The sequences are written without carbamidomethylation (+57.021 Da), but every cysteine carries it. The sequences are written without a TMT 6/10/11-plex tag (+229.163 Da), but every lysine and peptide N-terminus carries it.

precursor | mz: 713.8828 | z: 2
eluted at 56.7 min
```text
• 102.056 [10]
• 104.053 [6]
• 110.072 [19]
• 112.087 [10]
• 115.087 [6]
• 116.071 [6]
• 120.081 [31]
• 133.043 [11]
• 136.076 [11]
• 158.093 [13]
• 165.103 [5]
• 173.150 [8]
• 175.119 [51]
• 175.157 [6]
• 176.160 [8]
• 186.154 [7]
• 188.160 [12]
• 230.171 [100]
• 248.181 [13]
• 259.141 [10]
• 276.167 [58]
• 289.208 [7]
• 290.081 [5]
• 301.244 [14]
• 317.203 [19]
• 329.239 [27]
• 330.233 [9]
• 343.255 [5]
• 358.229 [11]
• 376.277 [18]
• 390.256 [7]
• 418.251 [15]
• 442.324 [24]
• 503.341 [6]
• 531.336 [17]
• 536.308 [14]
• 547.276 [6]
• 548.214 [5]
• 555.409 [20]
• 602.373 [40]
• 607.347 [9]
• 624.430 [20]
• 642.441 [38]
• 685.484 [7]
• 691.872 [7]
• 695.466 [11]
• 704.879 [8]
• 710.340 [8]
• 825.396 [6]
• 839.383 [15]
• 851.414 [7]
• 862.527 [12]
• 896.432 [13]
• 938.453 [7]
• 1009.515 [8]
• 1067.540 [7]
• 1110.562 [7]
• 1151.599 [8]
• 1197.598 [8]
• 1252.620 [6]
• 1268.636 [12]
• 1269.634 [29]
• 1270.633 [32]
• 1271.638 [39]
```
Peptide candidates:
- STIAIFCETR [0.99]
PTMs: only the fixed ones
Cleavages seen: 7 of 9
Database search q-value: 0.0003
Organism: Oreochromis niloticus
Observed mass: 1425.751 Da
Stretches of unproven order: I5-F6, C7-E8
Fragment annotation:
* 230.17 = whole tag
* 276.17 = y2
* 175.12 = y1
* 602.37 = b4
* 120.08 = F immonium
* 317.20 = b1
* 531.34 = b3
* 418.25 = b2
* 158.09 = y1-NH3
* 896.43 = y7
* 862.53 = b6
* 133.04 = C(cam) immonium
* 102.06 = E immonium
* 112.09 = R-NH3 immonium
* 259.14 = y2-NH3
* 1151.60 = b8
* 704.88 = p-H2O^2
* 1009.52 = y8
* 390.26 = a2
* 1110.56 = y9
* 289.21 = a1
* 825.40 = y6
* 503.34 = a3
* 547.28 = y9-NH3^2
* 548.21 = y4-NH3

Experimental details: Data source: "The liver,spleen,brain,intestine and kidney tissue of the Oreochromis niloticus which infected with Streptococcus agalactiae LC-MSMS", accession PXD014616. Species of origin: Oreochromis niloticus niloticus. Sample conditions: fraction: 5. Protease used: trypsin. Note that the data were acquired on Q Exactive with HCD fragmentation.